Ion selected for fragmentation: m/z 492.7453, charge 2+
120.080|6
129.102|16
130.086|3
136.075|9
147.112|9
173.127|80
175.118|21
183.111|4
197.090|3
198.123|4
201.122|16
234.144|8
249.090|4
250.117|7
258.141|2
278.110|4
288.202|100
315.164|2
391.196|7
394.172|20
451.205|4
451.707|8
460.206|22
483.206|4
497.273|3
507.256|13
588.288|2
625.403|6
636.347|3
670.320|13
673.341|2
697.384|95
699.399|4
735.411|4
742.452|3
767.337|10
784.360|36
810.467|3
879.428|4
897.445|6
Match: SLNYIC(cam)SK - 99%
Mods: carbamidomethylation on C6; Mass error: +1.5 ppm; Backbone bonds with an ion: 7 of 7; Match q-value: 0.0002; Protein match: Choline/carnitine acyltransferase domain-containing protein (cpt-6, Q23066); Protein positions: 430-437; Taxon: Caenorhabditis elegans; Order not fixed by the main ion series: none
Labelled peaks: y1-H2O 129.102, y1-NH3 130.086, Imm-Y 136.075, y1 147.112, a2 173.127, b2-H2O 183.111, b2 201.122, y2 234.144, internal-NY-CO 250.117, internal-NY 278.110, b3 315.164, internal-LNY 391.196, y3 394.172, y4 507.256, y5 670.320, y6-NH3 767.337, y6 784.360, y7-H2O 879.428, y7 897.445

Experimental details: Source species: Caenorhabditis elegans. Experimental condition: material: embryos; treatment: heat stress (26 °C); extract: GFP-Trap immunoprecipitation. Proteins were digested with trypsin. Precursors were fragmented using HCD; instrument: Orbitrap Exploris 480.